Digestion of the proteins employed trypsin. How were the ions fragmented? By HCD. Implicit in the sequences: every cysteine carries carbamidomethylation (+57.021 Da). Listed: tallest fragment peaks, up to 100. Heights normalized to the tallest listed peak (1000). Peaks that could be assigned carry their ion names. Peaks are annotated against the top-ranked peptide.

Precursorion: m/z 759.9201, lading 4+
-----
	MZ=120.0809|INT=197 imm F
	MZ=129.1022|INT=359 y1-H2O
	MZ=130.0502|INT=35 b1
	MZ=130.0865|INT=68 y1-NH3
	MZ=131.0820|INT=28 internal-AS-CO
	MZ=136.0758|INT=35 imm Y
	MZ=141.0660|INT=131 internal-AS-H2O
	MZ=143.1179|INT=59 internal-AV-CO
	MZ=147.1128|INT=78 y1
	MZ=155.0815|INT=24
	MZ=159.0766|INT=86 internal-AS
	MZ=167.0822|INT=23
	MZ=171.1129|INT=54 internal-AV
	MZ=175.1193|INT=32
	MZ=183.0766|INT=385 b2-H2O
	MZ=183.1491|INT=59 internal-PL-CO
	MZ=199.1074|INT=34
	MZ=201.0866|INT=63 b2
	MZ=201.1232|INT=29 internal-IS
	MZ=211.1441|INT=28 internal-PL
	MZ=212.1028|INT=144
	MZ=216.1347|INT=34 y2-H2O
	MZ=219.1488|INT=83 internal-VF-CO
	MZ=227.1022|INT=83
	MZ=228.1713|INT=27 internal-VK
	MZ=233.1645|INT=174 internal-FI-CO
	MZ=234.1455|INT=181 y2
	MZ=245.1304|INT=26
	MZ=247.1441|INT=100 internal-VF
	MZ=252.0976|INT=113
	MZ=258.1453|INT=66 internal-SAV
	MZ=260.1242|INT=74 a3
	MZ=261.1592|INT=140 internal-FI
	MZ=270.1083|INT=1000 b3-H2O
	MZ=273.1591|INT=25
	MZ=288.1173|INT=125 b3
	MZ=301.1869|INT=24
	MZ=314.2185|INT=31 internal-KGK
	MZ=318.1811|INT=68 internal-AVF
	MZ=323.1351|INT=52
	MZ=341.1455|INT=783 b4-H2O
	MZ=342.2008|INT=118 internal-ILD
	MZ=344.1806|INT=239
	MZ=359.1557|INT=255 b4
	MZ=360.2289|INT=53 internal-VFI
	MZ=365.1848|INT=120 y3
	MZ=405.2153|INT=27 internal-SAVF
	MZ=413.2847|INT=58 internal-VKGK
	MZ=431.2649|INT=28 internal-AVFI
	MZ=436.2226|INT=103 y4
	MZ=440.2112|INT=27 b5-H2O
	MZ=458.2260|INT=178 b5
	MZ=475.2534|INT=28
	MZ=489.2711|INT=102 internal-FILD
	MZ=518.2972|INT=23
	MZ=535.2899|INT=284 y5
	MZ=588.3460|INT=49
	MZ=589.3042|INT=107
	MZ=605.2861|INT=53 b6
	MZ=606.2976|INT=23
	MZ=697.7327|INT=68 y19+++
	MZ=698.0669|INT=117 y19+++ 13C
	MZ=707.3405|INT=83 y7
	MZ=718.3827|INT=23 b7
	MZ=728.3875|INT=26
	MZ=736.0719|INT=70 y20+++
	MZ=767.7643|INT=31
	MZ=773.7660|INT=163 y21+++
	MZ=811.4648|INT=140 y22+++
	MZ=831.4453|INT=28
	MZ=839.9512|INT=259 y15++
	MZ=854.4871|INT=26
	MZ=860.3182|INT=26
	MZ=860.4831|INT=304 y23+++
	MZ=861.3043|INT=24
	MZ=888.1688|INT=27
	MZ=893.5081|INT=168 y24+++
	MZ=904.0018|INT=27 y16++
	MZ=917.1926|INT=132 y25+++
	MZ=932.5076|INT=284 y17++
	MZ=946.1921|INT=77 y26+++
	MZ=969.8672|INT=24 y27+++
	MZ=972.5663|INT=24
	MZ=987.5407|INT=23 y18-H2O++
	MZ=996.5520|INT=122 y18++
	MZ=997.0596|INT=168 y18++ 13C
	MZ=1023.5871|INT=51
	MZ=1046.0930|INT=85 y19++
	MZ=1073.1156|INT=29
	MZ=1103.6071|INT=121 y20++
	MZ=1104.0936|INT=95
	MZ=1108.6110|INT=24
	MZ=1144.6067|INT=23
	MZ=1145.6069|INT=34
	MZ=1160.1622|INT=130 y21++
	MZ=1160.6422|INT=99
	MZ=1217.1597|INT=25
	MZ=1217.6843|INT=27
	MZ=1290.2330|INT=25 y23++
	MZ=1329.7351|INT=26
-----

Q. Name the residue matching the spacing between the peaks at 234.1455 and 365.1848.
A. The gap equals 131.0393 and corresponds to methionine (M), which has a residue mass of 131.0405.

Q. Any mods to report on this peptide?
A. Yes. Present: acetylation on the N-terminus.

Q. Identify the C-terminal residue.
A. K, that is, lysine.

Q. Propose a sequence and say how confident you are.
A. (+42.01)-SASAVFILDVKGKPLISRNYKGDVAMSK [confident, 99%]

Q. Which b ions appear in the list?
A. b1, b2, b3, b4, b5, b6 and b7.

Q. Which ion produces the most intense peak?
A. m/z 270.1083 is labelled b3-H2O, which refers to the first 3 residues (SAS), charge 1+ after loss of water.

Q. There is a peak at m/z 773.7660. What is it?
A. The annotation at m/z 773.7660 is y21+++, which stands for the last 21 residues (LDVKGKPLISRNYKGDVAMSK), charge 3+.